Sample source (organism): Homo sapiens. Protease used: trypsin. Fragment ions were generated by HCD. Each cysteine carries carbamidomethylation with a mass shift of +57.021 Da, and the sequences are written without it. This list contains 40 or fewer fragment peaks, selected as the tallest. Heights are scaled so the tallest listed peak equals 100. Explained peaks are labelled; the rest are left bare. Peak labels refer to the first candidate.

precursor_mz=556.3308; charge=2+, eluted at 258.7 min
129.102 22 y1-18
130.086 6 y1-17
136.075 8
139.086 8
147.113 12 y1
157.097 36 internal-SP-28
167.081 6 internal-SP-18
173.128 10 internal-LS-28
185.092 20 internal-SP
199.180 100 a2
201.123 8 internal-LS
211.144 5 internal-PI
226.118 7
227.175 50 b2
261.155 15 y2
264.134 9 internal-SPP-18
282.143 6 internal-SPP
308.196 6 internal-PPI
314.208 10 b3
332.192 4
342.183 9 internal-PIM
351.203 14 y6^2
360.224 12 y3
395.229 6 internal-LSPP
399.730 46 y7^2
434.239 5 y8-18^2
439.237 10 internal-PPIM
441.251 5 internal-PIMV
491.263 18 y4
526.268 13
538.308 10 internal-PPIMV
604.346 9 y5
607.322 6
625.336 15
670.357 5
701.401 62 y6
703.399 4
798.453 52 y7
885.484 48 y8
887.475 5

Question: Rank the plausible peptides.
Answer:
  LLSPPIMVNK [almost certain]

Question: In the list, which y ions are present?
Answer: y1, y2, y3, y4, y5, y6, y7 and y8.